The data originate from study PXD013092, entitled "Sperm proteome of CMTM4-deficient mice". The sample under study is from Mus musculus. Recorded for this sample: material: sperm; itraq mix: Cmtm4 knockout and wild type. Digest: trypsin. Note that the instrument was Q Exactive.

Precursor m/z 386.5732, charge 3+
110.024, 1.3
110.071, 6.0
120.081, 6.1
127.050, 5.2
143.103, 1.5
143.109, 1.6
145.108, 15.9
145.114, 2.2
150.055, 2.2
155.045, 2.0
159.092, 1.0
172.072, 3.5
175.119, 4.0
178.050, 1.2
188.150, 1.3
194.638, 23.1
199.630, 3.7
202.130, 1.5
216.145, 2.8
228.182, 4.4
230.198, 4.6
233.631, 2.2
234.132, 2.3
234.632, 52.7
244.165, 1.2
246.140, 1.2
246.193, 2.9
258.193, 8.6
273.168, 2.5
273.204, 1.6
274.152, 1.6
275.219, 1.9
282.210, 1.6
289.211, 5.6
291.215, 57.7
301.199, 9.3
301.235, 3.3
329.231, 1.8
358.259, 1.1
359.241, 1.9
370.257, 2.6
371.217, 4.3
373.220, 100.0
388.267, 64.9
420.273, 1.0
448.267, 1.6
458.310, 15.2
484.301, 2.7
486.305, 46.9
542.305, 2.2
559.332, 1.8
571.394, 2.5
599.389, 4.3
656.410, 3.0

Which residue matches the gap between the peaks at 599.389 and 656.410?
Gap: 57.021 | Match: glycine (G) | Residue mass: 57.021

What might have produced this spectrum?
(itraq4)-LDLLGNPK(itraq4)
Certainty: 90%

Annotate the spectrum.
145.108 -> intact tag | 172.072 -> internal GN | 194.638 -> y2^2 | 230.198 -> a1 | 258.193 -> b1 | 273.204 -> y1-18 | 291.215 -> y1 | 370.257 -> y2-18 | 373.220 -> b2 | 388.267 -> y2 | 458.310 -> a3 | 484.301 -> y3-18 | 486.305 -> b3 | 542.305 -> y4-17 | 559.332 -> y4 | 571.394 -> a4 | 599.389 -> b4 | 656.410 -> b5

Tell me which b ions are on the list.
b1, b2, b3, b4 and b5.